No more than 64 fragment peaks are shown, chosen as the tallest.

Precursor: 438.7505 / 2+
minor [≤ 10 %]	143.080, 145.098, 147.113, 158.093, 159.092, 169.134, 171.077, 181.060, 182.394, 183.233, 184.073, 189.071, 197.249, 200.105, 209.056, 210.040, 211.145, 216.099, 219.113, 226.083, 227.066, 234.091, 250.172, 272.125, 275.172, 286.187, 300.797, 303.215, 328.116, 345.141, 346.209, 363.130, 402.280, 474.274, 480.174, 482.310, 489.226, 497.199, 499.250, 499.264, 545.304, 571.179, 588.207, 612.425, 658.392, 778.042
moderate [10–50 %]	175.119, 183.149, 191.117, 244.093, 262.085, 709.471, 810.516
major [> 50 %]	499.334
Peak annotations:
- y1, 147.113
- a2, 191.117
- b2, 219.113
- y2, 275.172
- y3, 346.209
- y5, 545.304
- y6, 658.392
What it could be:
1. FALAQAQK, probability 90%
Molecular formula: C40H65N11O11 | Calculated monoisotopic mass: 875.4865 Da | Precursor error: -0.1 ppm | Bonds covered: 5 of 7 | Protein match: Mitochondrial import receptor subunit TOM70 (Tomm70, Q75Q39) | Residues: 436-443 | Organism: Rattus norvegicus | Order not fixed by the main ion series: F1-A2, A4-Q5
Probable second peptide in the scan: DQTC(cam)TPIPVKR, charge 3, m/z 438.90; its peaks: y1 175.119, b2 244.093, y2 303.215, b3 345.141, y3 402.280, y4 499.334, y6 709.471, y7 810.516

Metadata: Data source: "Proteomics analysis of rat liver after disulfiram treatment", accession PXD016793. In terms of species, the sample is from Rattus norvegicus. Conditions of this sample: strain: Sprague-Dawley; material: liver; treatment: none (standard diet alone); dose: 0 mg/kg body weight; medium: standard diet; time: 12 weeks. Cleaved with trypsin. Fragmentation by HCD; spectra measured on Q Exactive.